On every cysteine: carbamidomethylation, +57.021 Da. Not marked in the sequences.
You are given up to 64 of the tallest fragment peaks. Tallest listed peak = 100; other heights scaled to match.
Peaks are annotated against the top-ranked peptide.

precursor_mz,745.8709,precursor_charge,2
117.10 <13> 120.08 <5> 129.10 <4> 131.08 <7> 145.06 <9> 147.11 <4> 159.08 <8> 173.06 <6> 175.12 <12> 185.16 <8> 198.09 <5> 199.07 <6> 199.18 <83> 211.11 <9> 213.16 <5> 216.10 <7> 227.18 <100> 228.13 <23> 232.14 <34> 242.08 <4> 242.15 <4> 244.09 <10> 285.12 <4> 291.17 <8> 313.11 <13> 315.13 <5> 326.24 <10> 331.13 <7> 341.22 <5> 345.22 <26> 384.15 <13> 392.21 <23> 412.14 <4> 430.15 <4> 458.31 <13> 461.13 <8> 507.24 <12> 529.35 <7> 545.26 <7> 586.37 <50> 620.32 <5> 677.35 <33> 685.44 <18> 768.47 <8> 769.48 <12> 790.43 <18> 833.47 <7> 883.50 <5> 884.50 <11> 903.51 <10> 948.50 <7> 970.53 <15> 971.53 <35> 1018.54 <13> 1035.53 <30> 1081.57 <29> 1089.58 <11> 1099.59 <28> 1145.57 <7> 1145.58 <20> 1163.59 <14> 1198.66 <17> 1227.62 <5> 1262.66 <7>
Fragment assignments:
ion	m/z
y7	677.35
y4	392.21
y8	790.43
b5-H2O	384.15
b4-H2O	313.11
y10	1018.54
y5	507.24
y11	1089.58
y9	903.51
y3	291.17
b2	159.08
b4	331.13
a2	131.08
y6	620.32
y1	147.11
y1-H2O	129.10
Possible sequences:
- ASN(+0.98)GAADLLGLDTGSK | high
Modified residues: deamidation on N3
Chemical formula: C61H103N17O26
Calculated monoisotopic mass: 1489.7260 Da
Error: +0.8 ppm
Backbone bonds with an ion: 12 of 15

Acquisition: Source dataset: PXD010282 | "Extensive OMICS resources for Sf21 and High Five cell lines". The study covers Spodoptera frugiperda and Trichoplusia ni. Recorded for this sample: strain: Sf21; material: cells; extract: tryptic peptides, high pH reversed-phase prefractionated; method: MaxQuant Andromeda peak list, HCD FTMS. enzyme=trypsin. Fragments with a clear isotope pattern were recalculated as singly charged ions.